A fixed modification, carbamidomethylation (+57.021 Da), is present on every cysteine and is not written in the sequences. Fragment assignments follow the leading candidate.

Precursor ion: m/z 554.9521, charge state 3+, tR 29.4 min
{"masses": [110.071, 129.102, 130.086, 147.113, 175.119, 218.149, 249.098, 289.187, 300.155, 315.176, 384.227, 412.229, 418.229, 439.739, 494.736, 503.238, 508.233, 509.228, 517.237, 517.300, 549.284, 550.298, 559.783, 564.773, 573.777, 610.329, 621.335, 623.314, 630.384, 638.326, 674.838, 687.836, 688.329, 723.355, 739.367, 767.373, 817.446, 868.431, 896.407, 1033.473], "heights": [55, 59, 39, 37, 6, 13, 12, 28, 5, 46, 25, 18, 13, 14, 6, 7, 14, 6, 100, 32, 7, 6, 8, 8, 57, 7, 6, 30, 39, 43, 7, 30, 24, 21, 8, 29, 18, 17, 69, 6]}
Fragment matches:
| m/z | ion |
|---|---|
| 110.071 | imm. H |
| 129.102 | y1-H2O+ |
| 130.086 | y1-NH3+ |
| 147.113 | y1+ |
| 218.149 | y2+ |
| 289.187 | y3+ |
| 300.155 | internal VEA |
| 315.176 | b3+ |
| 384.227 | y7++ |
| 412.229 | b4+ |
| 418.229 | y4+ |
| 439.739 | y8-H2O++ |
| 508.233 | b9-H2O++ |
| 517.237 | b9++ |
| 517.300 | y5+ |
| 549.284 | precursor-NH3+++ |
| 564.773 | b10-H2O++ |
| 573.777 | b10++ |
| 610.329 | a6+ |
| 623.314 | b11++ |
| 630.384 | y6+ |
| 638.326 | b6+ |
| 674.838 | y12++ |
| 687.836 | b12++ |
| 723.355 | b13++ |
| 767.373 | b7+ |
| 896.407 | b8+ |
| 1033.473 | b9+ |
Suggested sequence: RSAPPEEQ[Deamidated]HLVEAAK
ID confidence: 99%
PTMs: deamidation on Q8 | Formula: C71H115N21O25 | Calculated monoisotopic mass: 1661.8373 Da | From protein: Inactive peptidyl-prolyl cis-trans isomerase FKBP6 (FKBP6, O75344) | Species: Homo sapiens | Observed mass: 1661.834 Da

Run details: The sample was sourced from Homo sapiens. Protease for the digest: trypsin. Method used for fragmentation: HCD.